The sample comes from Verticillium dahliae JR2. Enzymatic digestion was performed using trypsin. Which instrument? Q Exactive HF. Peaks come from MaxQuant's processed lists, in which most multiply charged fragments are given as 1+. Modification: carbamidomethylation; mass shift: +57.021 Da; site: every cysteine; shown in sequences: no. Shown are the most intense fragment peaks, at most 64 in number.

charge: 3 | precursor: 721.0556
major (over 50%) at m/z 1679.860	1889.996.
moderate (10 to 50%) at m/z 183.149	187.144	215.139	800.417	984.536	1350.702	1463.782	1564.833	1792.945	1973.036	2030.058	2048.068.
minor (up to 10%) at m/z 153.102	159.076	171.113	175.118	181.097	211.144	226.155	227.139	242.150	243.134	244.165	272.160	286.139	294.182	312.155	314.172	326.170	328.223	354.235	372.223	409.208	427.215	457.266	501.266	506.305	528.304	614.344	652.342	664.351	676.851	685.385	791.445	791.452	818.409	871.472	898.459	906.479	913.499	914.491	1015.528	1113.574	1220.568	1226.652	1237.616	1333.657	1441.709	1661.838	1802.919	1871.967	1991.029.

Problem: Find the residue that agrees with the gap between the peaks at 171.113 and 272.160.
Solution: The distance between the peaks is 101.047, which fits the residue mass of threonine (T), 101.048.

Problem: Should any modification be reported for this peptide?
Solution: No, nothing to report.

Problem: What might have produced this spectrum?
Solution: LGTPIDTIITTEDRELFAR, 99%

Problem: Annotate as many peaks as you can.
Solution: 153.10 [b2-H2O], 159.08 [internal GT], 171.11 [b2], 175.12 [y1], 183.15 [internal PI-CO], 187.14 [internal TI-CO], 211.14 [internal PI], 215.14 [internal TI], 243.13 [internal EL], 244.17 [a3], 272.16 [b3], 326.17 [internal PID], 328.22 [internal TII], 427.22 [internal TPID], 506.31 [y4], 664.35 [y17+++], 791.45 [y6], 906.48 [y7], 1015.53 [y18-H2O++], 1237.62 [y10], 1350.70 [y11], 1463.78 [y12], 1564.83 [y13], 1661.84 [y14-H2O], 1679.86 [y14], 1792.95 [y15], 1890.00 [y16], 1973.04 [y17-H2O], 1991.03 [y17], 2030.06 [y18-H2O], 2048.07 [y18]